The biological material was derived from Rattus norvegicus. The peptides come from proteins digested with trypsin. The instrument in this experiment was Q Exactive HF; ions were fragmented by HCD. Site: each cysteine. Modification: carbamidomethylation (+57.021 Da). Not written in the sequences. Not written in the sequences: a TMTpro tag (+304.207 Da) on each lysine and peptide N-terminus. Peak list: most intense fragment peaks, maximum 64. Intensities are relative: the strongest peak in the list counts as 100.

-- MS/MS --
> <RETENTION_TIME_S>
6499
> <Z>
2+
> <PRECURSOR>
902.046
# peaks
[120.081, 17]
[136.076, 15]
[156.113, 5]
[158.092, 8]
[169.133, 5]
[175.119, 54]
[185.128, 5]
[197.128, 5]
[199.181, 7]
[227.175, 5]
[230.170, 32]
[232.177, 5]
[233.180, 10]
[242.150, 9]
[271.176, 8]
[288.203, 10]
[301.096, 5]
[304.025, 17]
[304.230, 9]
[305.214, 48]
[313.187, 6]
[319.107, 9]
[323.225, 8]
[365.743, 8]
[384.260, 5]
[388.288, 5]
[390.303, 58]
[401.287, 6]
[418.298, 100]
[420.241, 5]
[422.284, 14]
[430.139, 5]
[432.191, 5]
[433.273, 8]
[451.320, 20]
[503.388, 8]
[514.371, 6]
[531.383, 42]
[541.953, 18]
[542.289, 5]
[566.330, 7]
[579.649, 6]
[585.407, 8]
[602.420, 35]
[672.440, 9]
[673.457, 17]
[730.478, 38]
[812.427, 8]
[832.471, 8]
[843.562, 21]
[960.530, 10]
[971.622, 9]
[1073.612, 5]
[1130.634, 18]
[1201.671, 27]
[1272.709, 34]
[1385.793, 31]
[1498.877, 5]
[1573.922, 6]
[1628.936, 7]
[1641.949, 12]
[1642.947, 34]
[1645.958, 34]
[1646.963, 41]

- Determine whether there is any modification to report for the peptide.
  No, none to report.

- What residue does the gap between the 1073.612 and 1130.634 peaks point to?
  They sit 57.022 apart, and that matches glycine (G) (residue mass 57.021).

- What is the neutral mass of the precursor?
  Applying (m/z − 1.00728) × 2 yields 1802.077 Da.

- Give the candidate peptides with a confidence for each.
  LLAAGLQCSALLLR (99%)

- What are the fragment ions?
  y1-NH3 (158.09), y1 (175.12), internal LA (185.13), internal LL-CO (199.18), internal LL (227.18), internal LQ (242.15), y2-NH3 (271.18), y2 (288.20), internal CSA-H2O (301.10), tag ion (305.21), internal LAAG (313.19), internal CSA (319.11), y3-NH3 (384.26), a1 (390.30), y3 (401.29), b1 (418.30), internal CSAL (432.19), a2 (503.39), y4 (514.37), b2 (531.38), y5 (585.41), b3 (602.42), y6 (672.44), b4 (673.46), b5 (730.48), y7 (832.47), b6 (843.56), y8 (960.53), b7 (971.62), y9 (1073.61), y10 (1130.63), y11 (1201.67), y12 (1272.71), y13 (1385.79)

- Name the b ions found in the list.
  b1, b2, b3, b4, b5, b6 and b7.

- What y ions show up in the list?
  y1, y2, y3, y4, y5, y6, y7, y8, y9, y10, y11, y12 and y13.

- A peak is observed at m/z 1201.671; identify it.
  Ion y11 is the peak at m/z 1201.671: the last 11 residues (AGLQCSALLLR), charge 1+.